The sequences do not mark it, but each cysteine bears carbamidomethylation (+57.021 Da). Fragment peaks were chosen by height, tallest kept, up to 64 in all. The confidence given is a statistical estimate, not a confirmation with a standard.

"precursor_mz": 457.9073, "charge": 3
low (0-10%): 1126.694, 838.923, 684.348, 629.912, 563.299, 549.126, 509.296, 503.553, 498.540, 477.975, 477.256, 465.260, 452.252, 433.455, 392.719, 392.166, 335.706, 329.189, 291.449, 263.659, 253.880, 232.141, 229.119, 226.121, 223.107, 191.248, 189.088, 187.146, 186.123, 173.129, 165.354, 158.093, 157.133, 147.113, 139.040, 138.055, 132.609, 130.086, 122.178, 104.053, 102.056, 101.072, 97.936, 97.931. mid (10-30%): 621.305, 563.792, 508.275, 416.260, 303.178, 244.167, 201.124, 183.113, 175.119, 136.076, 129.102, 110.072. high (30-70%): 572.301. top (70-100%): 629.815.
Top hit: LDQNRGGSQIAGR 0.99
Cleavages seen: 8 of 12
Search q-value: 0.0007
Protein match: Malate dehydrogenase, cytoplasmic (NEMVEDRAFT_v1g185681, A7S4V3)
Location: 158-170
Neutral mass: 1370.700 Da
Residues the ladder does not order: N4-G6, G7-Q9
Peak assignments: 101.07 Imm-Q, 158.09 y1-NH3, 175.12 y1, 201.12 a2, 229.12 b2, 232.14 y2, 303.18 y3, 416.26 y4, 508.28 y10++, 563.30 y11-H2O++, 563.79 y11-NH3++, 572.30 y11++, 621.31 y12-NH3++, 629.82 y12++, 684.35 b6

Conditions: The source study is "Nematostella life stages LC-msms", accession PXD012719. In terms of species, the sample is from Nematostella vectensis. Proteolytic enzyme: trypsin. Instrument = Q Exactive; fragmentation = HCD.